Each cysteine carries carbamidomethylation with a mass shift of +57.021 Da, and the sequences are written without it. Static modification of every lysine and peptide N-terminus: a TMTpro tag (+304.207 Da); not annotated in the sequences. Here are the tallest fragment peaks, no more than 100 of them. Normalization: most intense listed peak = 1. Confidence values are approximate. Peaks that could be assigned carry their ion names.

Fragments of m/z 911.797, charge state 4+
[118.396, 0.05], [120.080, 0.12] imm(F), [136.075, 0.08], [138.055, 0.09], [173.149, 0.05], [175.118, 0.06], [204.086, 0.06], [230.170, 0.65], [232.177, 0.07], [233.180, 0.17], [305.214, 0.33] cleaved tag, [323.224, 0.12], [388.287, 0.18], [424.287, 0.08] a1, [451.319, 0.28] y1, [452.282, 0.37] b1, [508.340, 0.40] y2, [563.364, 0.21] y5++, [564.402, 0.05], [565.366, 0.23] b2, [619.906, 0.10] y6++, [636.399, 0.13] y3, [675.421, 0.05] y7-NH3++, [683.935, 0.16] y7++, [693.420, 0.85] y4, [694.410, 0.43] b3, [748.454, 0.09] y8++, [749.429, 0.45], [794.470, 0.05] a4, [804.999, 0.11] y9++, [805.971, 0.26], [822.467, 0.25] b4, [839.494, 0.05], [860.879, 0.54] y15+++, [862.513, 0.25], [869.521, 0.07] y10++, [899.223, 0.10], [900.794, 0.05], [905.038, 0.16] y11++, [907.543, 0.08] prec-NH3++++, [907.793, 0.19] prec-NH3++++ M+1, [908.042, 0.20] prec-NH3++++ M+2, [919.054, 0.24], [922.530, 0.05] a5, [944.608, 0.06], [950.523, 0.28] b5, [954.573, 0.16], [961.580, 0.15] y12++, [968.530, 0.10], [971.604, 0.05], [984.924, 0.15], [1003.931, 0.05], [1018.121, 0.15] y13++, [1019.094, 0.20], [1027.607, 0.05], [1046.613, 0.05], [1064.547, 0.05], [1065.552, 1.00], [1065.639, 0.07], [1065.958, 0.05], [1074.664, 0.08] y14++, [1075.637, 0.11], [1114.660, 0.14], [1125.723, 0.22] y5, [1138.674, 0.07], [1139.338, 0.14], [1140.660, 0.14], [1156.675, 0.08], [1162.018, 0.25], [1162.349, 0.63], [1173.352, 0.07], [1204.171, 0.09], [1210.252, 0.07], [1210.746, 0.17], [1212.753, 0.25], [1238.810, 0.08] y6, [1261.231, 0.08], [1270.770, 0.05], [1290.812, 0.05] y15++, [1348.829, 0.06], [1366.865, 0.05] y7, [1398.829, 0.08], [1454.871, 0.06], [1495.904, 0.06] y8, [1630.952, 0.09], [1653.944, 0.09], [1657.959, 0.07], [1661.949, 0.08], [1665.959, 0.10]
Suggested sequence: FLEQQNKILLAELEQLKGQGK (99%)
Mods: only the fixed ones
Molecular formula: C141[13C]28H283N33[15N]8O45
Calculated mass: 3643.1819 Da
Protein's organism: Homo sapiens
Precursor neutral mass: 3643.159 Da
Order taken from the database: none

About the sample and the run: The analysed material came from Homo sapiens. The peptides result from digestion with trypsin. Measured on Orbitrap Exploris 480 (HCD).